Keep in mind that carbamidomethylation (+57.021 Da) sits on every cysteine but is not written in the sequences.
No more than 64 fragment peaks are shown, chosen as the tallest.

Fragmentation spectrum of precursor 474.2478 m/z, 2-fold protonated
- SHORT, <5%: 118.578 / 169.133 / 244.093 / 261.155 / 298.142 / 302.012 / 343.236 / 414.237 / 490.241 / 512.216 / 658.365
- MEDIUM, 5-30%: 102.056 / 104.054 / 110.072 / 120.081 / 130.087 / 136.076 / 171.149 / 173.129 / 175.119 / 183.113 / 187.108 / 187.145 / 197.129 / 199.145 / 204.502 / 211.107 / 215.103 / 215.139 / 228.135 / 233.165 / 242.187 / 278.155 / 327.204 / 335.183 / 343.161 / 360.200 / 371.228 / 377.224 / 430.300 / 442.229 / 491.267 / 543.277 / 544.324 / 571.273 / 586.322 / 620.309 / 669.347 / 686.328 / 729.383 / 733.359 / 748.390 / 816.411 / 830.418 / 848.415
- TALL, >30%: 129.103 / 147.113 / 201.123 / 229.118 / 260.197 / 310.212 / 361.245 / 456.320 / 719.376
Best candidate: VEVENVMK
Reliability: 0.99
Modifications: none | Calculated mass: 946.4794 Da | Intensity explained: 43% | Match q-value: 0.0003 | Source protein: Supervillin (SVIL, O95425) | Position in protein: 1041-1048
What each peak is: a2 = 201.123 | y6 = 719.376 | y1 = 147.113 | b2 = 229.118 | y1-H2O = 129.103 | y7 = 848.415 | y5 = 620.309 | int VEN = 343.161 | y2 = 278.155 | y1-NH3 = 130.087 | imm(E) = 102.056 | y4 = 491.267 | int VENV = 442.229 | a5 = 543.277 | y3-NH3 = 360.200 | b5 = 571.273 | b2-H2O = 211.107 | y3 = 377.224 | y7-H2O = 830.418 | imm(M) = 104.054

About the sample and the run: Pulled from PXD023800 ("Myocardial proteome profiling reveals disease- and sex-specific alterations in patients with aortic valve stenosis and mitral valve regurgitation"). Sample organism: Homo sapiens. Conditions of this sample: run type: pooled QC; method: Q Exactive HF-X, label-free data-dependent acquisition, unfractionated. Digestion of the proteins employed trypsin. Ions fragmented via HCD.